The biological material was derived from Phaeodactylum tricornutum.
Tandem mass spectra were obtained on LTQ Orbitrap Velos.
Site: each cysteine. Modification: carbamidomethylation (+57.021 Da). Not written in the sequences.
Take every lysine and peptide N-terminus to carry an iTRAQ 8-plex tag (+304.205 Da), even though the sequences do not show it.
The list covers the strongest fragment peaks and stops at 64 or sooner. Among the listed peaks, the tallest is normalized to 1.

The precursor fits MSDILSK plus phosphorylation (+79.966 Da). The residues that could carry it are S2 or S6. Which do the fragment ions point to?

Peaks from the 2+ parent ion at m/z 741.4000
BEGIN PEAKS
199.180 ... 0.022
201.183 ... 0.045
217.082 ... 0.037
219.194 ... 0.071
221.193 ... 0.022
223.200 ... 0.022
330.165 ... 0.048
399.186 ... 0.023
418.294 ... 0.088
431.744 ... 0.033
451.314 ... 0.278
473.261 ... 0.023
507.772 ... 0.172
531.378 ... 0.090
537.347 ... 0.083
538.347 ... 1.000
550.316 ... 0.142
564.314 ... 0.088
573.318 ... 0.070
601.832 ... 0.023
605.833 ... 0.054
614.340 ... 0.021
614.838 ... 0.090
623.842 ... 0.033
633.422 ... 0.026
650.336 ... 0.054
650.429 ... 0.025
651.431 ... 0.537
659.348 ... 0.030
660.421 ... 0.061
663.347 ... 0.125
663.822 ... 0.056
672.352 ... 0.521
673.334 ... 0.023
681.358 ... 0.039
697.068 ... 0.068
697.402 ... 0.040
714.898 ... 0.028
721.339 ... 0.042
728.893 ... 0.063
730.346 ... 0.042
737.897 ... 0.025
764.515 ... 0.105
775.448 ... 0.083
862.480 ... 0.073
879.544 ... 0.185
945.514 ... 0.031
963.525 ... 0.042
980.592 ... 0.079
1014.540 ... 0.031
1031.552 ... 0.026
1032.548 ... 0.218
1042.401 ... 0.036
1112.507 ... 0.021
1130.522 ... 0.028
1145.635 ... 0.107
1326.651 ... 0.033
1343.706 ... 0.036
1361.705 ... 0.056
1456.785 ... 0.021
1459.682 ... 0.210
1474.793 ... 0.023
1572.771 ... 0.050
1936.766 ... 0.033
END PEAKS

The modification is placed on S2, which gives MS[+79.9663]DILSK. The fragment evidence, y2 at 538.347, y3 at 651.431 and y5 at 879.544, agrees with S2 but not with S6.

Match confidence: 99%
Ion assignments: {"y1": 451.31, "y2": 538.35, "y3-H2O": 633.42, "y3": 651.43, "y4": 764.52, "y5": 879.54}